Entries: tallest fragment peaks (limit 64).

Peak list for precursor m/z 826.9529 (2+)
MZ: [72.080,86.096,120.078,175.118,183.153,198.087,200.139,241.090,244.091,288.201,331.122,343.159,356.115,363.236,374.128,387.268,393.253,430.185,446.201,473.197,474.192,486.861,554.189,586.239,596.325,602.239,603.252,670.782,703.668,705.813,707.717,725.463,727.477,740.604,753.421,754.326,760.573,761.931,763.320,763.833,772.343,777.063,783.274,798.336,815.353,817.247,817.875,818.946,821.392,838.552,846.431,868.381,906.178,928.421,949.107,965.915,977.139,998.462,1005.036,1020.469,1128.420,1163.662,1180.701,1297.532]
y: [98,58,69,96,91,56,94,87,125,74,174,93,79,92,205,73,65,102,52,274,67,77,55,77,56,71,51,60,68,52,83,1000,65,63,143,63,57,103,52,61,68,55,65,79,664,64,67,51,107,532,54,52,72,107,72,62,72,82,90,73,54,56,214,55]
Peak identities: Imm-V (72.080) | Imm-L/I (86.096) | y1 (175.118) | b2-H2O (241.090) | int. QD (244.091) | y2 (288.201) | int. QDV (343.159) | b3-H2O (356.115) | b3 (374.128) | y3 (387.268) | b4 (473.197) | b5 (602.239) | y6 (725.463) | y13-NH3^2+ (753.421) | y13^2+ (761.931) | b7 (815.353) | y7 (838.552) | b8 (928.421) | y10-NH3 (1163.662) | y10 (1180.701)
Best match: [Carbamyl]-SQDVENVIPIQVLR [90%]
PTMs: carbamylation on the N-terminus; Elemental formula: C71H121N21O24; Theoretical neutral mass: 1651.8893 Da; Intensity explained: 57%; Cleavages seen: 9 of 13; Source protein: Cytochrome B (petA, I3R7V4); Position in protein: 188-201; Protein's organism: Haloferax mediterranei; Order taken from the database: Q2-D3, N6-V7, P9-Q11

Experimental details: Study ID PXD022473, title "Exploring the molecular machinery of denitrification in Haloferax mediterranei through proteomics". The analysed material came from Haloferax mediterranei ATCC 33500. Experimental condition: strain: R-4 (ATCC 33500); material: membrane fraction (detergent micelles); genotype: wild type; treatment: anaerobic with 50 mM nitrate (denitrifying); time: 6 days anaerobic incubation; medium: 20% salt water with 0.5% yeast extract; extract: Triton X-100 solubilised membrane proteins; method: reversed-phase peptide LC, positive ESI QTOF, Auto MS/MS. The proteins had been digested by trypsin. Dissociation method: CID.